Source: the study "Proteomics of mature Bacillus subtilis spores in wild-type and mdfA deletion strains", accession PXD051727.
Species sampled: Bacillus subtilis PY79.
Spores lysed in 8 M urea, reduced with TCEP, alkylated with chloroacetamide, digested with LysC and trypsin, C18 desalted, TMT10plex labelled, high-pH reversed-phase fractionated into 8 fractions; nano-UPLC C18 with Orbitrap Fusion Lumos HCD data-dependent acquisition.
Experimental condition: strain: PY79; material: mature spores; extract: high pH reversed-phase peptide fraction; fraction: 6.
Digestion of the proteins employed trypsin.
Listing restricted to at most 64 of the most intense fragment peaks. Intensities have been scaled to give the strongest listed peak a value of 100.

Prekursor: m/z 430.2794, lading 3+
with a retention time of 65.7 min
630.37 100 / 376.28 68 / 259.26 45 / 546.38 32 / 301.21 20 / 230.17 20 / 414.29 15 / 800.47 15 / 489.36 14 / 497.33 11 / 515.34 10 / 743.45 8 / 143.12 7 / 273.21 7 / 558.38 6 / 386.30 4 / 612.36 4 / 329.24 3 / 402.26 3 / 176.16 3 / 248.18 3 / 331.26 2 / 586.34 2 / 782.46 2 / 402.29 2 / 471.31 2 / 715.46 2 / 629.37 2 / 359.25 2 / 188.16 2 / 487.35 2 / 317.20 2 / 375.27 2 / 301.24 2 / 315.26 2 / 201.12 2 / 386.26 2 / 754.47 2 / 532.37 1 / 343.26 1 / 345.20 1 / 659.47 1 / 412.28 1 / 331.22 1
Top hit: (+229.16)-ALTDLGIK(+229.16)
Probability correct: 99%
Alternative assignments: n/a
Modifications: a TMT 6/10/11-plex tag on the N-terminus and a TMT 6/10/11-plex tag on K8 | Chemical formula: C53[13C]8H107N11[15N]2O16 | Matched intensity: 77% | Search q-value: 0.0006 | Taxon: Bacillus subtilis | Stretches of unproven order: none
Explained peaks: 376.28 y1, 489.36 y2, 546.38 y3, 659.47 y4, 301.21 b1, 414.29 b2, 515.34 b3, 630.37 b4, 743.45 b5, 800.47 b6, 359.25 y1-NH3, 497.33 b3-H2O, 612.36 b4-H2O, 782.46 b6-H2O, 273.21 a1, 386.30 a2, 487.35 a3, 715.46 a5, 230.17 intact tag